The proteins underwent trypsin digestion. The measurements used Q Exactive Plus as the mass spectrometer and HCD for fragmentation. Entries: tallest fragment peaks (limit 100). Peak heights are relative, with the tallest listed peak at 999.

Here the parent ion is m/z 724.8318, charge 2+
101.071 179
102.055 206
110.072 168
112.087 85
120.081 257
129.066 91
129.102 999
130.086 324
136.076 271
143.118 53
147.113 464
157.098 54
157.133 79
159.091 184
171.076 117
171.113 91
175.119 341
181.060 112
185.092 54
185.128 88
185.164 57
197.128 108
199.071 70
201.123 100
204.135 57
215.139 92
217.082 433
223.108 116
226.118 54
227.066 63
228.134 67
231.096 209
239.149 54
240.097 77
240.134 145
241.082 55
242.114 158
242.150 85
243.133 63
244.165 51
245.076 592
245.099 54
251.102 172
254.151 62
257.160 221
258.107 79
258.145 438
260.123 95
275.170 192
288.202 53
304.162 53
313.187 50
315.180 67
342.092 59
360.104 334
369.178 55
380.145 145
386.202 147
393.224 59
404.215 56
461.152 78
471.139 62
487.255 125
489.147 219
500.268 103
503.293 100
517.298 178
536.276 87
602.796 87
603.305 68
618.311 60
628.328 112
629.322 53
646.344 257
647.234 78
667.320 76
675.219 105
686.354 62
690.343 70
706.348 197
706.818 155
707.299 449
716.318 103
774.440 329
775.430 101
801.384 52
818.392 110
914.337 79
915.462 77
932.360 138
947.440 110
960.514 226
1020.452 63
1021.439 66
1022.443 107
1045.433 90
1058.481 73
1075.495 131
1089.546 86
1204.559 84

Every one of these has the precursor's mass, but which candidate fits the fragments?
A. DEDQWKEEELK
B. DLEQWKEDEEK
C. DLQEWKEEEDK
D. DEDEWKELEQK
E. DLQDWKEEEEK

Choice D, DEDEWKELEQK.

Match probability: 99%
Annotation:
  101.071 Imm-Q
  102.055 Imm-E
  129.102 y1-H2O
  130.086 y1-NH3
  147.113 y1
  159.091 Imm-W
  215.139 int(EL-CO)
  217.082 a2
  227.066 b2-H2O
  240.097 int(EQ-H2O)
  243.133 int(EL)
  245.076 b2
  257.160 y2-H2O
  258.107 int(EQ)
  258.145 y2-NH3
  275.170 y2
  315.180 int(WK)
  342.092 b3-H2O
  360.104 b3
  386.202 y3-H2O
  404.215 y3
  461.152 a4
  471.139 b4-H2O
  489.147 b4
  500.268 y4-NH3
  517.298 y4
  536.276 y8-H2O(2+)
  602.796 y9(2+)
  628.328 y5-H2O
  629.322 y5-NH3
  646.344 y5
  647.234 a5
  667.320 y10(2+)
  675.219 b5
  716.318 p-NH3(2+)
  774.440 y6
  914.337 b7-H2O
  932.360 b7
  960.514 y7
  1045.433 b8
  1089.546 y8
Probably co-isolated: TSALQEEADSIQR/2 at m/z 724.35, with y1 175.119, b3 260.123, y4 503.293, y8 947.440, y9 1075.495